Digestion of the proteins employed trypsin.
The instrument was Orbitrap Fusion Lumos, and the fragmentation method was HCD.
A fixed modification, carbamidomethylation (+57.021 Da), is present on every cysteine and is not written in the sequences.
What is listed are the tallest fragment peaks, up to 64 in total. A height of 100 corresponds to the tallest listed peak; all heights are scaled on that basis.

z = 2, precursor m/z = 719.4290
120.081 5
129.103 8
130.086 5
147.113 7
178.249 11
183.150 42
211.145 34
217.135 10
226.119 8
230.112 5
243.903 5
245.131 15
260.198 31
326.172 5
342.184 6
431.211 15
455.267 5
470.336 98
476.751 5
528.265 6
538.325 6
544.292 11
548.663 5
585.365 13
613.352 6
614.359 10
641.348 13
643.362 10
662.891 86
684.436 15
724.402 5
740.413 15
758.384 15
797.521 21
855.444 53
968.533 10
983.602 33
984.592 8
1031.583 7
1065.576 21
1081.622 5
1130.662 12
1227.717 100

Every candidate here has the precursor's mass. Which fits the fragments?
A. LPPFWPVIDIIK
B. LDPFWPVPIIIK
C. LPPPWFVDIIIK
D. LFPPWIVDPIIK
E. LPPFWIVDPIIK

E; LPPFWIVDPIIK.

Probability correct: 99%
Assignments: 120.081 [imm. F] | 129.103 [y1-H2O] | 130.086 [y1-NH3] | 147.113 [y1] | 183.150 [a2] | 211.145 [b2] | 217.135 [int. PF-CO] | 245.131 [int. PF] | 260.198 [y2] | 326.172 [int. DPI] | 342.184 [int. PPF] | 431.211 [int. PFW] | 455.267 [b4] | 470.336 [y4] | 528.265 [int. PPFW] | 544.292 [int. PFWI] | 585.365 [y5] | 613.352 [a5] | 614.359 [y10 2+] | 641.348 [b5] | 643.362 [int. PFWIV] | 662.891 [y11 2+] | 684.436 [y6] | 740.413 [int. PPFWIV] | 797.521 [y7] | 968.533 [b8] | 983.602 [y8] | 1065.576 [b9] | 1130.662 [y9] | 1227.717 [y10]